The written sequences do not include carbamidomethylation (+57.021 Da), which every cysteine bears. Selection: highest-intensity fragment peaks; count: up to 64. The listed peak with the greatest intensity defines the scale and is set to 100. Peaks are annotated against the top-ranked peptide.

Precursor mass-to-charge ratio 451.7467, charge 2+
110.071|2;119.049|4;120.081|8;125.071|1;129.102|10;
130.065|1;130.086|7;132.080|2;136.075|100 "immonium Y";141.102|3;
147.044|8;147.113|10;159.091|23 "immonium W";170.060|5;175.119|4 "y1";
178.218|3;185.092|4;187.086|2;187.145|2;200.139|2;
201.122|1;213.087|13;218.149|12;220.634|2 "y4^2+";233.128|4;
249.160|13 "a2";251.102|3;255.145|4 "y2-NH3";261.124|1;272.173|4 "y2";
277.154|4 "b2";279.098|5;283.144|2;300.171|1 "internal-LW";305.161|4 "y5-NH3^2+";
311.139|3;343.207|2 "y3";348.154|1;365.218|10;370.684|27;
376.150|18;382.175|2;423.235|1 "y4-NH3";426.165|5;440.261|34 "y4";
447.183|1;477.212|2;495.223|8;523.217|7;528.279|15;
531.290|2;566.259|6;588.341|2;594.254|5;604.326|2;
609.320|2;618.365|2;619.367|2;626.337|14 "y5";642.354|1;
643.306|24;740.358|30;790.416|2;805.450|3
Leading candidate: YLWPAPR (0.99)
Mods: none
Theoretical neutral mass: 901.4810 Da
Precursor error: -2.4 ppm
Matched intensity: 42%
Bonds covered: 5 of 6
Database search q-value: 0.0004

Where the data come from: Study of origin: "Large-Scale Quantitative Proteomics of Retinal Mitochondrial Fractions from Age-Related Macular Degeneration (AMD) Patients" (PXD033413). The sample was sourced from Homo sapiens. The protease here was trypsin. Acquisition instrument: Orbitrap Fusion Lumos.